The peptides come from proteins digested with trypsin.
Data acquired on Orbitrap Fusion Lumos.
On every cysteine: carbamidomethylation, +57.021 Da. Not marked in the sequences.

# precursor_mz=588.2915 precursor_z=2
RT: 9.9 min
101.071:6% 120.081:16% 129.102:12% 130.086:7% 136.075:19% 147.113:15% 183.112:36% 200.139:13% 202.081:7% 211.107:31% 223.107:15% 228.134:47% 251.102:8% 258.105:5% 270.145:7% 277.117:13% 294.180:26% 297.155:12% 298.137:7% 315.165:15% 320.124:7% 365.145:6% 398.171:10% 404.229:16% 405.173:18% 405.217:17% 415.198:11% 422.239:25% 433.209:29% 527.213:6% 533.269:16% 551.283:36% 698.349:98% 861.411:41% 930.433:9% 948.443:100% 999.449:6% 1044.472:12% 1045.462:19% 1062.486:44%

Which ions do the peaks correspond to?
147.113 y1 +K, 294.180 y2 +F, 422.239 y3 +Q, 551.283 y4 +E, 698.349 y5 +F, 861.411 y6 +Y, 948.443 y7 +S, 1062.486 y8 +N, 228.134 b2 +LN, 315.165 b3 +S, 129.102 y1-H2O, 130.086 y1-NH3, 404.229 y3-H2O, 533.269 y4-H2O, 930.433 y7-H2O, 1044.472 y8-H2O, 1045.462 y8-NH3, 211.107 b2-NH3, 297.155 b3-H2O, 298.137 b3-NH3, 200.139 a2, 202.081 int NS, 223.107 int SY-CO, 251.102 int SY, 277.117 int FE, 365.145 int NSY, 398.171 int SYF, 405.173 int FEQ, 527.213 int SYFE, 101.071 immonium Q, 120.081 immonium F, 136.075 immonium Y

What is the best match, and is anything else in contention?
LNSYFEQFK
Probability: 0.99

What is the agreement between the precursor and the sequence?
Error in ppm: +2.2 (calculated m/z 588.2902).

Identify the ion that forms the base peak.
Identity of m/z 948.443: y7 - the last 7 residues (SYFEQFK), charge 1+.

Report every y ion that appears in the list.
y1, y2, y3, y4, y5, y6, y7 and y8.

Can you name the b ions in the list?
b2 and b3.